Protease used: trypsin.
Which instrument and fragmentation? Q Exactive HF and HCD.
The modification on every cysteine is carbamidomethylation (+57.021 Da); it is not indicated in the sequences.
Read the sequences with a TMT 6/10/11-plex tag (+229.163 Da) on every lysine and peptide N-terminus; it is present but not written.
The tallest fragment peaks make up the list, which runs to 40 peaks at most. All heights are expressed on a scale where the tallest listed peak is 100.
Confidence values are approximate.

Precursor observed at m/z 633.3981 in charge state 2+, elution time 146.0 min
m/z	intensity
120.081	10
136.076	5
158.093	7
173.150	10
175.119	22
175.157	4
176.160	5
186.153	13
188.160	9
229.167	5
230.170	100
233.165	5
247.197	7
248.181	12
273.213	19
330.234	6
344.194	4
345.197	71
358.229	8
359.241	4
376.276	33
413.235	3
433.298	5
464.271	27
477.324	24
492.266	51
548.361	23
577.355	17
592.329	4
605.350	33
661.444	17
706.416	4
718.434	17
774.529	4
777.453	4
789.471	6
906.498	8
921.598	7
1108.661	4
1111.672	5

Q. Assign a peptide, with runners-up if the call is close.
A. DFILATK (prob. 99%)

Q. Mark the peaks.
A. immonium F (120.081); cleaved tag (230.170); b1 (345.197); y1 (376.276); a2 (464.271); y2 (477.324); b2 (492.266); y3 (548.361); a3 (577.355); b3 (605.350); y4 (661.444); b4 (718.434); y5 (774.529); b5 (789.471); y6 (921.598)